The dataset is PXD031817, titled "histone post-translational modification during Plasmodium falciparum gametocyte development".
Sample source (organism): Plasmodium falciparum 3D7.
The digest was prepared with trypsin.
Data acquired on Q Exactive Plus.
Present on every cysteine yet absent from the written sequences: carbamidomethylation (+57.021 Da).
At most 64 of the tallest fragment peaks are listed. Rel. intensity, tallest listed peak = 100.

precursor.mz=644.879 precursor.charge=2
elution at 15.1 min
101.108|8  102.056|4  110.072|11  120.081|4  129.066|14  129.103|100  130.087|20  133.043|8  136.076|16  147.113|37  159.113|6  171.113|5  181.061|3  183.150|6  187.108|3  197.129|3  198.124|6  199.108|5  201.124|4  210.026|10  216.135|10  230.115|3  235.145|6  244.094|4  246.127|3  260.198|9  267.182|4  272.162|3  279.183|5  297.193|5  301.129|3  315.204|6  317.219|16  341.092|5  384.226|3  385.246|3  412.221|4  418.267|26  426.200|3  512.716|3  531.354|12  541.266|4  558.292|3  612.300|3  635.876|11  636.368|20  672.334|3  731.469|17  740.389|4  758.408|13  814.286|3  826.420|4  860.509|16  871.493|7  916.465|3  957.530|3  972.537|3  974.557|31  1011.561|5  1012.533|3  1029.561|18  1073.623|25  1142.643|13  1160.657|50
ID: KSVNESIITGIK
Chance of being right: 0.99
Calculated mass: 1287.7398 Da; Explained intensity: 80%; Cleavages seen: 10 of 11; Neutral mass: 1287.743 Da
Marked peaks: 147.113 [y1] | 260.198 [y2] | 317.219 [y3] | 418.267 [y4] | 531.354 [y5] | 731.469 [y7] | 860.509 [y8] | 974.557 [y9] | 1073.623 [y10] | 1160.657 [y11] | 216.135 [b2] | 315.204 [b3] | 558.292 [b5] | 758.408 [b7] | 871.493 [b8] | 972.537 [b9] | 1029.561 [b10] | 1142.643 [b11] | 129.103 [y1-H2O] | 130.087 [y1-NH3] | 957.530 [y9-NH3] | 198.124 [b2-H2O] | 199.108 [b2-NH3] | 297.193 [b3-H2O] | 412.221 [b4-NH3] | 541.266 [b5-NH3] | 740.389 [b7-H2O] | 1012.533 [b10-NH3] | 101.108 [a1] | 635.876 [precursor-H2O++] | 636.368 [precursor-NH3++] | 159.113 [int SV-CO] | 171.113 [int GI] | 187.108 [int SV] | 201.124 [int SI] | 244.094 [int NE] | 272.162 [int ITG] | 385.246 [int IITG] | 102.056 [imm E]